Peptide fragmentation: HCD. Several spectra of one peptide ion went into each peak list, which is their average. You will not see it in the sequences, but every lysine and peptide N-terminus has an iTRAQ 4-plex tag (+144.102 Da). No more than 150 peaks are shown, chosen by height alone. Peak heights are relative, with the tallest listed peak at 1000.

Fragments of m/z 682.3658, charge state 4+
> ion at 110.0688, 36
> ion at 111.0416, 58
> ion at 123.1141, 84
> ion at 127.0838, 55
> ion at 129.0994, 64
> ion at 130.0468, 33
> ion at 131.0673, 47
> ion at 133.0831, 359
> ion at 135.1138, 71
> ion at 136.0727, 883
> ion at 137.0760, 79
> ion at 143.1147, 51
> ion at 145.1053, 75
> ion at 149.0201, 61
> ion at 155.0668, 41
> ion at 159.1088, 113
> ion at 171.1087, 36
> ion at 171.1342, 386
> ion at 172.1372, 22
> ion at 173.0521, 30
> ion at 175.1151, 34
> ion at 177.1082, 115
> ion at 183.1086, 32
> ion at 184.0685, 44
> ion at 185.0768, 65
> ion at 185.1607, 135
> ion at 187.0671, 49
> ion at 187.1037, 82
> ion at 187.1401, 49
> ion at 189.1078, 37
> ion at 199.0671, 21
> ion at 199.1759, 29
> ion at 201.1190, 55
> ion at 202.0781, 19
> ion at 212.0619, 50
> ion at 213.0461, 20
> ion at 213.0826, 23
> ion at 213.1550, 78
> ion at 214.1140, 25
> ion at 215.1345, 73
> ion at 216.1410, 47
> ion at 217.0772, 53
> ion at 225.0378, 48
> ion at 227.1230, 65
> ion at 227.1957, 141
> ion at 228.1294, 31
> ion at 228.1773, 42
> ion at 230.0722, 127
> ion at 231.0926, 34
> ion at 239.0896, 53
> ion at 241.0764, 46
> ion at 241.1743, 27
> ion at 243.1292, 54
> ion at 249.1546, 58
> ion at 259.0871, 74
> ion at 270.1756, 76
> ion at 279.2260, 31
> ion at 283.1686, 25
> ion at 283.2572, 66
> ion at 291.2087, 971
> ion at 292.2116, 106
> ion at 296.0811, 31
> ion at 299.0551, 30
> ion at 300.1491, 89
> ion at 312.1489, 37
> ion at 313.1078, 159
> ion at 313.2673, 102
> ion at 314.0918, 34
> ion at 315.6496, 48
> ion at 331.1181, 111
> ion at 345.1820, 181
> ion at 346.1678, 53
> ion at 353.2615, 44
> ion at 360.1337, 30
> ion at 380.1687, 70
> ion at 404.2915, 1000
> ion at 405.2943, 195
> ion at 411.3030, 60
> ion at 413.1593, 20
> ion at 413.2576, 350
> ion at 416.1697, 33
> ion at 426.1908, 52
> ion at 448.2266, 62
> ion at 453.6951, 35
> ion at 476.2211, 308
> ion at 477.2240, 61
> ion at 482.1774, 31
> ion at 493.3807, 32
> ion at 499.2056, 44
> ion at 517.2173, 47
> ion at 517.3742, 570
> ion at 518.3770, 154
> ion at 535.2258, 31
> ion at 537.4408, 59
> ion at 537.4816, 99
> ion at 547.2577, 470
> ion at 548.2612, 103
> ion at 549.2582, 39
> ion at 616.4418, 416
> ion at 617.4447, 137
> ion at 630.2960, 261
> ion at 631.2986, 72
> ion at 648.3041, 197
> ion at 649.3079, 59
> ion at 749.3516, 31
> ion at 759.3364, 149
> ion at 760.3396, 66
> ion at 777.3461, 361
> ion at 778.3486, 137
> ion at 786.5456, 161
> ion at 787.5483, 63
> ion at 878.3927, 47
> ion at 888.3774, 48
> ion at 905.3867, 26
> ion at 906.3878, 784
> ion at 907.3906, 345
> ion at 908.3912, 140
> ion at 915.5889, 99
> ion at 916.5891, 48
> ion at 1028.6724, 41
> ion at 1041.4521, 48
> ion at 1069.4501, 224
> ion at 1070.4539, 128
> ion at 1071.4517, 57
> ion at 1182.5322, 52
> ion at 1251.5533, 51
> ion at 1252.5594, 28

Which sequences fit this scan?
AEMATEEYISVNDTLEGIVILK
P(correct): 0.99

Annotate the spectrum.
Y immonium at 136.0727, Y immonium isotope at 137.0760, GI-CO internal at 143.1147, cleaved tag at 145.1053, SV-CO internal at 159.1088, GI internal at 171.1087, IS-H2O internal at 183.1086, IV-CO internal at 185.1607, EG internal at 187.0671, SV internal at 187.1037, TL-CO internal at 187.1401, DT-H2O internal at 199.0671, IS internal at 201.1190, ND-CO internal at 202.0781, TE-H2O internal at 213.0826, IV internal at 213.1550, VN internal at 214.1140, TL internal at 215.1345, b1 at 216.1410, DT internal at 217.0772, ND internal at 230.0722, TE internal at 231.0926, EE-H2O internal at 241.0764, LE internal at 243.1292, EE internal at 259.0871, GIV internal at 270.1756, y1 at 291.2087, y1 isotope at 292.2116, LEG internal at 300.1491, NDT-H2O internal at 313.1078, NDT internal at 331.1181, b2 at 345.1820, TEE internal at 360.1337, y2 at 404.2915, y2 isotope at 405.2943, SVND internal at 416.1697, a3 at 448.2266, b3 at 476.2211, b3 isotope at 477.2240, y3 at 517.3742, y3 isotope at 518.3770, EEYI internal at 535.2258, b4 at 547.2577, b4 isotope at 548.2612, b4 2nd isotope at 549.2582, y4 at 616.4418, y4 isotope at 617.4447, b5-H2O at 630.2960, b5-H2O isotope at 631.2986, b5 at 648.3041, b5 isotope at 649.3079, a6 at 749.3516, b6-H2O at 759.3364, b6-H2O isotope at 760.3396, b6 at 777.3461, b6 isotope at 778.3486, y6 at 786.5456, y6 isotope at 787.5483, a7 at 878.3927, b7-H2O at 888.3774, b7 at 906.3878, b7 isotope at 907.3906, b7 2nd isotope at 908.3912, y7 at 915.5889, y7 isotope at 916.5891, y8 at 1028.6724, a8 at 1041.4521, b8 at 1069.4501, b8 isotope at 1070.4539, b8 2nd isotope at 1071.4517, b9 at 1182.5322, b10-H2O at 1251.5533, b10-H2O isotope at 1252.5594

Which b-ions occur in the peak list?
b1, b2, b3, b4, b5, b6, b7, b8 and b9.

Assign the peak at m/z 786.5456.
What appears at m/z 786.5456 is y6, namely the last 6 residues (GIVILK), charge 1+.